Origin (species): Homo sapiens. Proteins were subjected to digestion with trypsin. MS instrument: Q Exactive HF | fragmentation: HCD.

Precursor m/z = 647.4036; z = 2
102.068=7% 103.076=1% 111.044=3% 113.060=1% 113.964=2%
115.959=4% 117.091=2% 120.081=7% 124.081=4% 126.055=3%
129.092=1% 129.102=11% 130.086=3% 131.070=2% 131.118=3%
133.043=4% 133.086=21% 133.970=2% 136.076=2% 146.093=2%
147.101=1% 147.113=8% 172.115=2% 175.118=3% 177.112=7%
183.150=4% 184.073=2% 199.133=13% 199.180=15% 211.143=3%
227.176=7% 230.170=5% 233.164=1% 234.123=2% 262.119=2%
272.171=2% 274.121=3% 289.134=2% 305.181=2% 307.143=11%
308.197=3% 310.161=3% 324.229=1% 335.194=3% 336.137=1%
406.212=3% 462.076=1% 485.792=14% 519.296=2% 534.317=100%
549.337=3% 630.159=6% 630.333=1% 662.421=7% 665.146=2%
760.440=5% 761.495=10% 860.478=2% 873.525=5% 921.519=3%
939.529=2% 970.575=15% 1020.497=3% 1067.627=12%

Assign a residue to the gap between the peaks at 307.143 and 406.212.
The residue mass of valine (V) is 99.068, which matches the gap of 99.069.

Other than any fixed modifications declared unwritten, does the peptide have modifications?
Yes. Mods: carbamidomethylation on C10.

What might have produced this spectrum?
LLPPLLQIVC(cam)K (99%)

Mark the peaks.
y1-H2O (129.102); y1-NH3 (130.086); C(cam) immonium (133.043); y1 (147.113); internal-LP-CO (183.150); a2 (199.180); internal-LP (211.143); b2 (227.176); y2-H2O (289.134); y2 (307.143); internal-LPP (308.197); b3 (324.229); y3 (406.212); y8^2+ (485.792); y4 (519.296); y9^2+ (534.317); internal-PPLLQ (549.337); y5-NH3 (630.333); internal-PPLLQI (662.421); y6 (760.440); y7 (873.525); y8 (970.575); y9 (1067.627)

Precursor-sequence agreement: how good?
Compared with the calculated m/z (647.4018), the error amounts to +2.8 ppm.

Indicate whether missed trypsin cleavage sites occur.
No, none.

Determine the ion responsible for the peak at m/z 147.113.
That peak, m/z 147.113, is y1: the last residue (K), charge 1+.

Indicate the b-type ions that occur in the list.
b2 and b3.